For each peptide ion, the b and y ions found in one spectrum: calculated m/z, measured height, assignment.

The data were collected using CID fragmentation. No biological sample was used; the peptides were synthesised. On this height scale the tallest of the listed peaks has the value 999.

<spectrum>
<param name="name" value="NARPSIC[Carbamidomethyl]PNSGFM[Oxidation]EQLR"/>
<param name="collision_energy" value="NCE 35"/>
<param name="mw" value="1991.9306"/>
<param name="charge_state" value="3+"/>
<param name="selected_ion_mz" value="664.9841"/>
<mz>220.124 263.640 273.156 288.203 320.182 342.188 346.673 400.198 416.262 420.208 439.241 448.718 448.724 492.234 505.745 526.273 545.304 549.256 549.261 577.772 597.782 639.357 651.306 677.798 692.340 724.824 789.345 799.388 826.382 839.408 853.375 896.429 896.441 904.433 909.917 939.951 983.461 1010.484 1097.504 1097.516 1154.537 1194.557 1301.606 1651.757</mz>
<ab>3 10 5 57 11 90 31 357 67 56 18 85 85 195 166 77 133 356 356 145 928 415 245 216 208 87 77 999 224 145 148 333 333 87 177 35 180 100 64 64 29 165 5 1</ab>
<ann>"b4++" "b5++" "y4++" "y2" "b6++" "b3" "y5++" "b7++" "y3" "y6++" "b4" "y7++" "b8++" "y8++" "b9++" "b5" "y4" "y9++" "b10++" "b11++" "y10++" "b6" "b12++" "y11++" "y5" "b13++" "b14++" "b7" "y14++" "y6" "b15++" "y7" "b8" "y15++" "b16++" "y16++" "y8" "b9" "y9" "b10" "b11" "y10" "b12" "y14"</ann>
</spectrum>

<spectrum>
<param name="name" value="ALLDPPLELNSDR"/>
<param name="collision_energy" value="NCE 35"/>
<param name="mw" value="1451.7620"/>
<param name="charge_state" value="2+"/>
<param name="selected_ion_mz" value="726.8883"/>
<mz>290.146 298.213 367.177 377.178 413.239 423.719 472.246 491.221 510.292 520.772 578.286 604.305 607.345 634.828 691.370 720.429 733.348 846.432 849.472 943.484 962.556 1040.537 1076.599 1155.564 1163.631 1268.648 1278.658 1381.732</mz>
<ab>2 22 6 9 119 2 17 25 15 999 77 41 2 106 8 11 20 9 28 70 19 427 6 107 2 20 3 1</ab>
<ann>"y2" "b3" "y6++" "y3" "b4" "y7++" "y8++" "y4" "b5" "y9++" "y10++" "y5" "b6" "y11++" "y12++" "b7" "y6" "y7" "b8" "y8" "b9" "y9" "b10" "y10" "b11" "y11" "b12" "y12"</ann>
</spectrum>

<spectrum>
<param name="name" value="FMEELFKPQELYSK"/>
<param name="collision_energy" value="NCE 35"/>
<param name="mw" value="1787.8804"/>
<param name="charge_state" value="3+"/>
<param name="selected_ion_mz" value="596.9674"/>
<mz>199.108 234.145 255.650 279.116 320.171 384.200 397.208 408.159 432.727 463.228 496.774 510.292 537.201 570.308 575.784 626.850 639.335 640.305 650.285 691.372 696.847 755.893 767.393 797.354 821.413 821.895 864.446 925.449 992.541 1139.609 1252.694</mz>
<ab>6 4 2 64 4 5 12 31 44 3 73 22 33 215 45 114 11 11 37 200 5 999 5 29 117 117 41 8 9 2 1</ab>
<ann>"y3++" "y2" "y4++" "b2" "y5++" "y6++" "y3" "b3" "y7++" "b7++" "y8++" "y4" "b4" "y9++" "b9++" "y10++" "y5" "b10++" "b5" "y11++" "b11++" "y12++" "y6" "b6" "y13++" "b13++" "y7" "b7" "y8" "y9" "y10"</ann>
</spectrum>

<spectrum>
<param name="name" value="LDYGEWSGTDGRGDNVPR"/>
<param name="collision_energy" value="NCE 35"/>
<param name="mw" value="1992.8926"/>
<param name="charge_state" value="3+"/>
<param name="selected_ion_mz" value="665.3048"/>
<mz>229.118 243.145 272.172 329.169 371.240 392.182 407.220 435.731 449.203 485.283 493.244 543.768 572.279 578.246 600.310 615.795 657.331 708.834 755.316 764.325 773.356 801.866 812.337 813.433 851.357 861.871 870.454 883.398 908.378 910.398 940.912 1009.426 1086.529 1124.453 1143.550 1181.475</mz>
<ab>63 2 27 2 4 49 8 175 25 33 42 32 289 129 7 307 47 777 18 105 201 615 4 5 46 34 12 999 5 6 216 6 1 31 1 2</ab>
<ann>"b2" "y4++" "y2" "y6++" "y3" "b3" "y7++" "y8++" "b4" "y4" "y9++" "y10++" "y11++" "b5" "y5" "y12++" "y6" "y13++" "b14++" "b6" "y14++" "y15++" "b15++" "y7" "b7" "b16++" "y8" "y16++" "b8" "b17++" "y17++" "b9" "y10" "b10" "y11" "b11"</ann>
</spectrum>

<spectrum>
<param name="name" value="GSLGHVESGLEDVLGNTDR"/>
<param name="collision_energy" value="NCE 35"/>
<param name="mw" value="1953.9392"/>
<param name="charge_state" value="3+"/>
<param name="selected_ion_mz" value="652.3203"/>
<mz>226.616 253.122 258.145 276.150 281.633 290.146 315.166 338.175 384.188 391.194 445.222 452.225 469.241 505.237 509.744 533.762 551.294 562.258 566.286 591.275 594.796 640.810 675.342 680.336 697.352 725.862 752.368 767.368 774.410 782.884 824.390 833.408 849.408 889.437 890.921 905.950 937.474 1018.480 1066.516 1181.543 1188.585 1280.612</mz>
<ab>5 2 1 4 1 16 2 19 3 26 9 7 13 97 15 26 9 572 4 77 16 645 237 4 999 89 8 8 23 63 16 62 4 37 34 4 16 5 14 11 5 20</ab>
<ann>"b5++" "y4++" "b3" "b6++" "y5++" "y2" "b4" "y6++" "b8++" "y3" "y8++" "b5" "b10++" "y4" "y9++" "b11++" "b6" "y5" "y10++" "b12++" "y11++" "b13++" "y6" "b7" "b14++" "b15++" "y14++" "b8" "y7" "b16++" "b9" "b17++" "y16++" "y8" "b18++" "y17++" "b10" "y9" "b11" "b12" "y11" "b13"</ann>
</spectrum>

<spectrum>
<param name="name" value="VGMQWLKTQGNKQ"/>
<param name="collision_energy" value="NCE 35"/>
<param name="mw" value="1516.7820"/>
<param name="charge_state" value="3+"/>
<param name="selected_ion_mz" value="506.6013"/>
<mz>147.076 157.097 195.111 275.171 287.651 288.138 338.175 389.214 402.222 416.196 422.231 446.236 458.764 472.755 536.784 551.804 565.295 574.294 602.276 615.833 622.316 675.342 681.353 686.364 709.864 715.360 803.437 843.455 916.521 944.502 1072.561 1102.600 1129.582 1243.625</mz>
<ab>10 13 5 9 8 26 35 11 125 69 6 144 165 15 59 417 5 29 43 271 17 58 222 134 999 80 8 19 4 14 4 3 1 3</ab>
<ann>"y1" "b2" "y3++" "y2" "y5++" "b3" "y6++" "y3" "y7++" "b4" "b7++" "y4" "y8++" "b8++" "b9++" "y9++" "b10++" "y5" "b5" "y10++" "b11++" "y6" "y11++" "b12++" "y12++" "b6" "y7" "b7" "y8" "b8" "b9" "y9" "b10" "b11"</ann>
</spectrum>